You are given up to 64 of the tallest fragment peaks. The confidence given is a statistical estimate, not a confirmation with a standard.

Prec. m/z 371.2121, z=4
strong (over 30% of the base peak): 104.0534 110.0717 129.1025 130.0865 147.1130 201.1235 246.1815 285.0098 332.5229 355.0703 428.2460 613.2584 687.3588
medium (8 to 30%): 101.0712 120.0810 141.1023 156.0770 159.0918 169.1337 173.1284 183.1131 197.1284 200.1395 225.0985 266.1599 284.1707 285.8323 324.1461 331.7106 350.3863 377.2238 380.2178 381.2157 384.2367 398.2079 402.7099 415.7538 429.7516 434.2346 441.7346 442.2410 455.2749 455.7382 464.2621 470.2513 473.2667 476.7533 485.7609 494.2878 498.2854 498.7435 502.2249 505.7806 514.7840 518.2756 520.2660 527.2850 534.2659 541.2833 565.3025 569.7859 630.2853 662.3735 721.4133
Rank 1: NLSRIHPVSTMVK 90%
PTMs: none | Formula: C64H112N20O18S | Intensity explained: 32% | Bonds covered: 5 of 12 | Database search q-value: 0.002 | Species: Mus musculus | Measured neutral mass: 1480.819 Da | Order not fixed by the main ion series: N1-H6, P7-V8, S9-T10
Fragment ions: 147.1130 -> y1, 246.1815 -> y2, 377.2238 -> y3, 565.3025 -> y5, 381.2157 -> y7(2+), 721.4133 -> b6, 129.1025 -> y1-18, 130.0865 -> y1-17, 200.1395 -> a2, 494.2878 -> int(SRIH), 104.0534 -> imm. M, 110.0717 -> imm. H

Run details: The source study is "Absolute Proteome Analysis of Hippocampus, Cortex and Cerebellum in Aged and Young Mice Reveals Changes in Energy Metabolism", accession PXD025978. Species of origin: Mus musculus. The sample: strain: C57BL/10J; extract: SDS lysate, MED FASP LysC and trypsin digest. The peptides result from digestion with trypsin. Instrument = Q Exactive HF; fragmentation = HCD.